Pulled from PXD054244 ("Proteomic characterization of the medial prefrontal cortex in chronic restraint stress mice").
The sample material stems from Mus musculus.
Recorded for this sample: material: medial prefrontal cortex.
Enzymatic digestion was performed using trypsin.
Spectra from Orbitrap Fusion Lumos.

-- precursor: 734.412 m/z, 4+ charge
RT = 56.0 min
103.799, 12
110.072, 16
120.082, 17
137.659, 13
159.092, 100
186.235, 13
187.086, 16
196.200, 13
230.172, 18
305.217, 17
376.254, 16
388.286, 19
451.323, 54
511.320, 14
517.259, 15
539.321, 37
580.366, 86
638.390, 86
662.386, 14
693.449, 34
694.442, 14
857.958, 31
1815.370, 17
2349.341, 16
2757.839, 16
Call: [TMTpro]-AYVWDNNK[TMTpro]DLVEWLEK[TMTpro]
Certainty: 90%
Modified residues: a TMTpro tag on the N-terminus, a TMTpro tag on K8 and a TMTpro tag on K16
Theoretical neutral mass: 2933.6109 Da
Bonds covered: 7 of 15
Source protein: Acetyl-CoA carboxylase 1 (Acaca, Q5SWU9)
Taxon: Mus musculus
Precursor neutral mass: 2933.619 Da
Stretches of unproven order: W4-D9, L10-W13
Marked peaks: {"159.092": "immonium W", "305.217": "cleaved tag", "376.254": "b1", "451.323": "y1", "511.320": "a2", "539.321": "b2", "580.366": "y2", "638.390": "b3", "662.386": "NK[TMTpro]D internal", "693.449": "y3", "857.958": "b9++"}